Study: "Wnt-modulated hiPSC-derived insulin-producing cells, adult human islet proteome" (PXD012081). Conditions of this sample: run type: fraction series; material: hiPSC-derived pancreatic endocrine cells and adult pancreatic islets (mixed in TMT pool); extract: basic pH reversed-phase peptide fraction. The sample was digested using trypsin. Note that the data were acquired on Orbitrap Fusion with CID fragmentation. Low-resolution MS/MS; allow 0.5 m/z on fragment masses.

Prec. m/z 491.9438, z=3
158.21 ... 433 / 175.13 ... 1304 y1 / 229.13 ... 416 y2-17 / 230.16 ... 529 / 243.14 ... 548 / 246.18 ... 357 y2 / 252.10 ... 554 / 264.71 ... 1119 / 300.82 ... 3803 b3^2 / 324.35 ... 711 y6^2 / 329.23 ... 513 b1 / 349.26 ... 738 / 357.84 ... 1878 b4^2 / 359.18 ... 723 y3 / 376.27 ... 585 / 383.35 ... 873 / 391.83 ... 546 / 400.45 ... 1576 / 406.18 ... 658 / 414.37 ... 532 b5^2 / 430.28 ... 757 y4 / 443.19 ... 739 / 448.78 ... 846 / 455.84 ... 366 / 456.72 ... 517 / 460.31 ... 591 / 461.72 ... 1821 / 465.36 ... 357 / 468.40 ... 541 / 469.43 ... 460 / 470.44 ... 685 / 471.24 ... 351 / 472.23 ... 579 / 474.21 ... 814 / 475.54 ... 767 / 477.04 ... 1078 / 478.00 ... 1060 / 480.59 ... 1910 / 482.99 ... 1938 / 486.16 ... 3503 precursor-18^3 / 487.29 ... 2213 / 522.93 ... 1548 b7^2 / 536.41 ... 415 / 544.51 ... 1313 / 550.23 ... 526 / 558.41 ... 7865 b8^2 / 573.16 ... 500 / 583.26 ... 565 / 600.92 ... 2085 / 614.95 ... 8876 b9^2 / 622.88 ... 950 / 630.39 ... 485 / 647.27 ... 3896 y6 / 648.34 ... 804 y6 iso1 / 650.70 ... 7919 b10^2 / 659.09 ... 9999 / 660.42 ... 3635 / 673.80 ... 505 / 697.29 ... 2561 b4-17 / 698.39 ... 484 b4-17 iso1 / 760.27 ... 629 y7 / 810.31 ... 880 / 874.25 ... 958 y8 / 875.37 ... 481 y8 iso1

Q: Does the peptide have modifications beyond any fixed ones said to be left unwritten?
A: Yes, the peptide is modified: a TMT 6/10/11-plex tag on the N-terminus and carbamidomethylation on C6.

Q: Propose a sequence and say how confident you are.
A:
  (+229.16)-VRDNIC(+57.02)GALAR: 0.99

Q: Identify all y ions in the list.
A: y1, y2, y3, y4, y6, y7 and y8.

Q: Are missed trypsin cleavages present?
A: Yes: after R2 (1 in all).